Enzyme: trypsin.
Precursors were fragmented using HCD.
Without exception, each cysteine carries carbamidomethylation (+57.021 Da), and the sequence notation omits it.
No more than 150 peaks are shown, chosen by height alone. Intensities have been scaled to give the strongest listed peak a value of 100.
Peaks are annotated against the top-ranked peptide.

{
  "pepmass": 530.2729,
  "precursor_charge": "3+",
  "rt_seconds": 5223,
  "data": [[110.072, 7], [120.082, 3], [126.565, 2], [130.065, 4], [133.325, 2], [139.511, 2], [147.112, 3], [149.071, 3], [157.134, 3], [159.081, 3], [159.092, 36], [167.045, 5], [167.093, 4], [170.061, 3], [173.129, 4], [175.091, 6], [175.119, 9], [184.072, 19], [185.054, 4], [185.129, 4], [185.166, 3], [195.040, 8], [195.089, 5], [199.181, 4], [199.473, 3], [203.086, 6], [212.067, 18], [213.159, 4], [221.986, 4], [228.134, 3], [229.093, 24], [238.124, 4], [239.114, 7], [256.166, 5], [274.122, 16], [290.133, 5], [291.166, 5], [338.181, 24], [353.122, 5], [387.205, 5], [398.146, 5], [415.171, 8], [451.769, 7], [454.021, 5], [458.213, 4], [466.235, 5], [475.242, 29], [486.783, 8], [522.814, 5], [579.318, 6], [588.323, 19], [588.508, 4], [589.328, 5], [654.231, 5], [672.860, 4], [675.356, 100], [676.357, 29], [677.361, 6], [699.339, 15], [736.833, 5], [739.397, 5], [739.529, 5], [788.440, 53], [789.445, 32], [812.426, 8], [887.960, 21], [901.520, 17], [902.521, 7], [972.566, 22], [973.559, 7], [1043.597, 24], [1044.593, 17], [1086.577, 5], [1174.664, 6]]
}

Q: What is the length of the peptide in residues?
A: Length: 13 residues.

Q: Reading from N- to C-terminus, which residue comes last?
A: R (arginine).

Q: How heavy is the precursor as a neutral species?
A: It is 1587.797 Da, since (m/z − 1.00728) × 3 gives that value.

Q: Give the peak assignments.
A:
| m/z | ion |
|---|---|
| 110.07 | immonium H |
| 157.13 | internal-AL-CO |
| 159.09 | immonium W |
| 175.09 | internal-MA-CO |
| 175.12 | y(1) |
| 185.13 | internal-AL |
| 203.09 | internal-MA |
| 212.07 | b(2)-NH3 |
| 229.09 | b(2) |
| 238.12 | y(3)²⁺ |
| 256.17 | internal-AAL |
| 274.12 | internal-MAA |
| 338.18 | y(2) |
| 387.21 | internal-MAAL |
| 398.15 | b(3)-NH3 |
| 415.17 | b(3) |
| 458.21 | y(3)-NH3 |
| 475.24 | y(3) |
| 486.78 | y(8)²⁺ |
| 579.32 | y(10)-NH3²⁺ |
| 588.32 | y(4) |
| 589.33 | y(4) M+1 |
| 675.36 | y(5) |
| 676.36 | y(5) M+1 |
| 677.36 | y(5) M+2 |
| 699.34 | b(12)-NH3²⁺ |
| 788.44 | y(6) |
| 789.45 | y(6) M+1 |
| 901.52 | y(7) |
| 902.52 | y(7) M+1 |
| 972.57 | y(8) |
| 1043.60 | y(9) |
| 1044.59 | y(9) M+1 |

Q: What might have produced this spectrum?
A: NNWMAALISLHYR
Assignment confidence: 0.99
Alternatives: none in contention